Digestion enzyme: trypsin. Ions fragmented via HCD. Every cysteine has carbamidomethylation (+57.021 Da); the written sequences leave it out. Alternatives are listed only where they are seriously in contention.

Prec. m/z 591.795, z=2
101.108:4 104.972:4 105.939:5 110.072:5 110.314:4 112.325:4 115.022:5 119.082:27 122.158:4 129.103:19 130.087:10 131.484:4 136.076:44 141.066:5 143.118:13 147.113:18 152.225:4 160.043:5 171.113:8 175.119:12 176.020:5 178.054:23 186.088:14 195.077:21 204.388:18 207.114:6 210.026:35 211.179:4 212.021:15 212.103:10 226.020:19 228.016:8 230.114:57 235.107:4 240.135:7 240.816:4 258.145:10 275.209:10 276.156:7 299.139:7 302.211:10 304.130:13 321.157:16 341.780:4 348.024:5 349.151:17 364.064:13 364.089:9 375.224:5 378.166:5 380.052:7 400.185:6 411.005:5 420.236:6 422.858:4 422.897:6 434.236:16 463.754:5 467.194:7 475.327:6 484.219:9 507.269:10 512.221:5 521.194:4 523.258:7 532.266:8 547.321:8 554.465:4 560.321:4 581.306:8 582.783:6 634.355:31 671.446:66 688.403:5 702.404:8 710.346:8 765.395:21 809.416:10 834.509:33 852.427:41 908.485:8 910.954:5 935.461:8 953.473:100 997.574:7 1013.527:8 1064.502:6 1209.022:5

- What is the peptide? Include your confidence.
  1. TQTSMSLGTTR [0.99]

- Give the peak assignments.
  953.473 = y9, 230.114 = b2, 852.427 = y8, 634.355 = y6, 765.395 = y7, 434.236 = y4, 175.119 = y1, 212.103 = b2-H2O, 258.145 = int(SLG), 532.266 = y10-H2O(2+), 935.461 = y9-H2O, 547.321 = y5, 240.135 = int(SLG-H2O), 400.185 = b4-H2O, 1064.502 = y10-NH3, 582.783 = prec-H2O(2+)

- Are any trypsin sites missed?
  Zero missed sites.

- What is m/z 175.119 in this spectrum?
  Ion: y1. m/z: 175.119. Corresponds to the last residue (R), charge 1+.